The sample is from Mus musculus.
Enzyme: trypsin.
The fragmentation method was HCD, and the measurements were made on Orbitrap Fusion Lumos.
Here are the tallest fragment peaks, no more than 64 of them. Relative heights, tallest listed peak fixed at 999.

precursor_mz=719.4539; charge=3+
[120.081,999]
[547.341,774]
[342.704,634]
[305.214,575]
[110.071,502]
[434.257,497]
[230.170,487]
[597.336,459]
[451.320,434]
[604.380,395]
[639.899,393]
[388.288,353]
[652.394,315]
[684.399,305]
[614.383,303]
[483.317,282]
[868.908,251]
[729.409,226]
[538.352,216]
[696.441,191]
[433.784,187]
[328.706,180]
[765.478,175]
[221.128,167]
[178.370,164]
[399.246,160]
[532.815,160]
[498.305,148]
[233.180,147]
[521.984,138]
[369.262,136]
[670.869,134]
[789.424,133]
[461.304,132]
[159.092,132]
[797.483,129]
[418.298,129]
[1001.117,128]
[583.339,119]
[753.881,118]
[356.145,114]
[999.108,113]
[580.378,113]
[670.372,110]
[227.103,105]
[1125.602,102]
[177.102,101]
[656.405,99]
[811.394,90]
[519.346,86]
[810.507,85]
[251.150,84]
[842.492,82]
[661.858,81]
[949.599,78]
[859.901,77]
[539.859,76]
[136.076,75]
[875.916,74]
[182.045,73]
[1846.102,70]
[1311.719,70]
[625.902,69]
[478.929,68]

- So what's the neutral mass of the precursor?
  2155.340 Da, from (m/z − 1.00728) × 3.

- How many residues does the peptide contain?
  Residue count: 11.

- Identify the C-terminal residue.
  K, that is, lysine.

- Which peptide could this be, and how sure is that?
  - [TMTpro]-LK[TMTpro]DLEALLNSK[TMTpro], probability 0.99

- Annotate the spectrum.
  305.21	whole tag
451.32	y1
604.38	b5 2+
639.90	b6 2+
652.39	y3
483.32	b3 2+
538.35	y2
696.44	b7 2+
765.48	y4
418.30	b1
949.60	y6
539.86	b4 2+
Looks chimeric with: [TMTpro]-EIHLWFK[TMTpro]PEELIDYK[TMTpro] (4+, m/z 718.92): b2 547.34, y2 614.38, b3 684.40, y3 729.41, b4 797.48, y4 842.49